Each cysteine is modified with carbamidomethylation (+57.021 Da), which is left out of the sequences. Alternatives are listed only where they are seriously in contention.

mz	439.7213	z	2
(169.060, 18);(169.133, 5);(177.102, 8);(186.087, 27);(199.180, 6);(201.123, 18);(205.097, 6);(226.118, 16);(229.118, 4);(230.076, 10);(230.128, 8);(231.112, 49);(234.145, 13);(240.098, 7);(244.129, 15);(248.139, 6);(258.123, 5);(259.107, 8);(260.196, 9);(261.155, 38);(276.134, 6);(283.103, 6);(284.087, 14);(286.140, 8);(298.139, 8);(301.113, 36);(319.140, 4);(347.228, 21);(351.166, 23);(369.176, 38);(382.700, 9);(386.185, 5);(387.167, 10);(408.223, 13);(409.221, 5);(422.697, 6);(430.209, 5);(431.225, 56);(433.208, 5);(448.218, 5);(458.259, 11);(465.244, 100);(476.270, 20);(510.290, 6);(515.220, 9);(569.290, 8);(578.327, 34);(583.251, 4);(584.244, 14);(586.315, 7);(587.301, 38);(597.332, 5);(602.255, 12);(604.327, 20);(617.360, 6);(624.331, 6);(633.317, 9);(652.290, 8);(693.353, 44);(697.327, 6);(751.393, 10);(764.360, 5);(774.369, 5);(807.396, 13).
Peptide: ANDIGFNK [99%]
Modified residues: none
Chemical formula: C38H59N11O13
Calculated mass: 877.4294 Da
Matched intensity: 40%
Cleavages seen: 6 of 7
Protein: Small ribosomal subunit protein uS14A (RPS29A, P41057)
Position in protein: 47-54
Observed mass: 877.428 Da
Stretches of unproven order: N7-K8
Assigned peaks: b2-17 = 169.060 | b2 = 186.087 | y2-17 = 244.129 | y2 = 261.155 | b3-18 = 283.103 | b3-17 = 284.087 | DIG internal = 286.140 | b3 = 301.113 | GFN internal = 319.140 | y3 = 408.223 | DIGF internal = 433.208 | y4-17 = 448.218 | y4 = 465.244 | y5 = 578.327 | y6 = 693.353 | y7 = 807.396

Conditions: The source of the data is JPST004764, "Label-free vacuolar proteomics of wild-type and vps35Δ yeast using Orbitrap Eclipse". The specimen is from Saccharomyces cerevisiae. Recorded for this sample: strain: BY4741; material: isolated vacuoles; genotype: vps35 deletion; time: stationary phase. Protein digestion was performed with trypsin. MS/MS on Orbitrap Eclipse, fragmentation by HCD.